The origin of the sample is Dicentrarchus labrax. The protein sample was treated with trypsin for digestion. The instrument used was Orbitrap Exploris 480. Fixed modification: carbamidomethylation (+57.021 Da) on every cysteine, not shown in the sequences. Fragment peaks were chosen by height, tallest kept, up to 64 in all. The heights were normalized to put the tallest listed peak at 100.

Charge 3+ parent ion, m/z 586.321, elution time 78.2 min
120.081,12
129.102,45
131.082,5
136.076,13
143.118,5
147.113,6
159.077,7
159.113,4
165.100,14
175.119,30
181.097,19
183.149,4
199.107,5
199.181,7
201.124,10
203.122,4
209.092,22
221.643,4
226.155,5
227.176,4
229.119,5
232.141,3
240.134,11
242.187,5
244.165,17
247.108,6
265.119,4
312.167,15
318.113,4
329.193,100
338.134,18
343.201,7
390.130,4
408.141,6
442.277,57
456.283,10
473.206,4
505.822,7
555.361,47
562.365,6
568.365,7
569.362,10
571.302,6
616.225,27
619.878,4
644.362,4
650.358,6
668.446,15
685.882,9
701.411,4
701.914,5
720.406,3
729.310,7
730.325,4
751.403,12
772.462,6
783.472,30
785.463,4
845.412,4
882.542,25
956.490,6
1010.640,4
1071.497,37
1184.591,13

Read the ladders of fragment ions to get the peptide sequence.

At charge 3+, a precursor m/z of 586.321 gives a neutral mass of 1755.941 Da.

y ladder (C-terminus first), start = water + proton (19.018):
y1 175.119: +156.101 = R
y2 232.141: +57.022 = G
y3 329.193: +97.052 = P
y4 442.277: +113.084 = L/I
y5 555.361: +113.084 = L/I
y6 668.446: +113.085 = L/I
y7 783.472: +115.026 = D
y8 882.542: +99.070 = V
y9 1010.640: +128.098 = K
The whole peptide (MH+) lies 746.31 above the last y ion, matching an unread stretch

Together the steps give [746.31]KVDLLLPGR, with each open stretch written as its mass. L is written for L/I.

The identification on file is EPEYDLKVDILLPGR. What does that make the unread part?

746.31 Da is EPEYDL, whose residues add up to 746.312.
The peptide's calculated mass is 1755.941 Da.

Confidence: almost certain
Peak labels: imm Y 136.076, y3^2 165.100, y1 175.119, a2 199.107, int IL-CO 199.181, int DL-CO 201.124, b2-H2O 209.092, y4^2 221.643, int IL 227.176, int DL 229.119, y2 232.141, int LK 242.187, y3-NH3 312.167, y3 329.193, b3-H2O 338.134, int EYD-H2O 390.130, int EYD 408.141, y4 442.277, int DLKV 456.283, y9^2 505.822, y5 555.361, y10^2 562.365, b5-H2O 616.225, y11^2 619.878, y6 668.446, y12^2 701.411, y12^2 isotope 701.914, b6-H2O 729.310, y7 783.472, y8 882.542, y9 1010.640, b9-H2O 1071.497, b10-H2O 1184.591